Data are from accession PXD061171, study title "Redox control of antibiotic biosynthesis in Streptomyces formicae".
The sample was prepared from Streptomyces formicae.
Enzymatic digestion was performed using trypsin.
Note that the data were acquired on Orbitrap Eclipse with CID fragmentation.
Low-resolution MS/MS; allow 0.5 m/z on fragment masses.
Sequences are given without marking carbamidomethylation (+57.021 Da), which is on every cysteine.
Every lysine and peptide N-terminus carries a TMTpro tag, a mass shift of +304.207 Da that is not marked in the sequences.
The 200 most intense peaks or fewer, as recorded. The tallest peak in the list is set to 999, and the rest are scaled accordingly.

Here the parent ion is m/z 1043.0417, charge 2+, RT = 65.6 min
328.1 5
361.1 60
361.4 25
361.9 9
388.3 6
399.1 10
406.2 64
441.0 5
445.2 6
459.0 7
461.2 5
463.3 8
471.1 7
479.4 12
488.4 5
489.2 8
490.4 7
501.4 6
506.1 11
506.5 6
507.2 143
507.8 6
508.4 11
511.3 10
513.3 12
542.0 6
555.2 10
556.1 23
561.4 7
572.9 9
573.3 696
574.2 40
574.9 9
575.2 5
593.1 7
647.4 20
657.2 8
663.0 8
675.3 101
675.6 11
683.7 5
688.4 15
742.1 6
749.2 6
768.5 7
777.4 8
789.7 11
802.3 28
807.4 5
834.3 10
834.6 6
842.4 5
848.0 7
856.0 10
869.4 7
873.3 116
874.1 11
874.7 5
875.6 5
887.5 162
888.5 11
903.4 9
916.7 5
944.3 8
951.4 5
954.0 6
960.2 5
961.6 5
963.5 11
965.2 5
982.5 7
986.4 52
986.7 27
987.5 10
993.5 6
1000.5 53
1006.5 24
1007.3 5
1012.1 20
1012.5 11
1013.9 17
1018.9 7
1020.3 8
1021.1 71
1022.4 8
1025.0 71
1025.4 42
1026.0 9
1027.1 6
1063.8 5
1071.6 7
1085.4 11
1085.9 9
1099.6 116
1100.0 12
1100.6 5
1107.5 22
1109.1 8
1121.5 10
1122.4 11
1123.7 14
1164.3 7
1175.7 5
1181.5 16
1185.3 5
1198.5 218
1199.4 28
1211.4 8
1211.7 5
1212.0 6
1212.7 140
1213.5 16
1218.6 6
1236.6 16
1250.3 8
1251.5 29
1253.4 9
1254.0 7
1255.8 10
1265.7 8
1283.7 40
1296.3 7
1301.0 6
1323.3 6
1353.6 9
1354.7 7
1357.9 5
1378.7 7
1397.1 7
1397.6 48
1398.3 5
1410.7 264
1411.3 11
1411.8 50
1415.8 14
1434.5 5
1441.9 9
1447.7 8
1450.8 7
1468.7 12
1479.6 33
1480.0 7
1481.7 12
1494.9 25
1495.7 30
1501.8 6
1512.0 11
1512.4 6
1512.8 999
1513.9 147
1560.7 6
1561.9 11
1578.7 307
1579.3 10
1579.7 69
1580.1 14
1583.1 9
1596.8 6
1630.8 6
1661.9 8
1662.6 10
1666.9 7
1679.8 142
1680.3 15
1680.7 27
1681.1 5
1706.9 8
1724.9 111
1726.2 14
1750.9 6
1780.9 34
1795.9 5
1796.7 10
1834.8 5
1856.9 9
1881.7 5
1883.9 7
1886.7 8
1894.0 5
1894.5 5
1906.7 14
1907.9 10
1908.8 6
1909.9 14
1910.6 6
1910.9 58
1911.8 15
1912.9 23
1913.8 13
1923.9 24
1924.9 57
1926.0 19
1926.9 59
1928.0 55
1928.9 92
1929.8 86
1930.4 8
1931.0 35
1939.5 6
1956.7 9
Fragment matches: 361.1 = y3 +ADR; 573.3 = y5 +PD; 802.3 = y7 +ND; 873.3 = y8 +A; 986.4 = y9 +I; 1198.5 = y11 +LV; 1410.7 = y13 +PD; 1578.7 = y15 +PA; 1679.8 = y16 +T; 406.2 = b1 +T; 507.2 = b2 +T; 675.3 = b4 +PA; 887.5 = b6 +PD; 1000.5 = b7 +L; 1099.6 = b8 +V; 1212.7 = b9 +I; 1283.7 = b10 +A; 1512.8 = b12 +ND; 1724.9 = b14 +PD; 1910.9 = b16 +AD; 556.1 = y5-NH3; 1494.9 = b12-H2O; 1495.7 = b12-NH3; 647.4 = a4; 574.2 = y5 isotope; 888.5 = b6 isotope; 1199.4 = y11 isotope; 1513.9 = b12 isotope; 1911.8 = b16 isotope
Best match: TTPAPDLVIANDPDADR
Est. probability: 0.99
Formula: C83[13C]7H146N22[15N]2O32
Calculated monoisotopic mass: 2084.0711 Da
Mass error: -1.1 ppm
Share of listed intensity explained: 65%
Backbone bonds with an ion: 11 of 16
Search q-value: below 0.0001
Observed mass: 2084.069 Da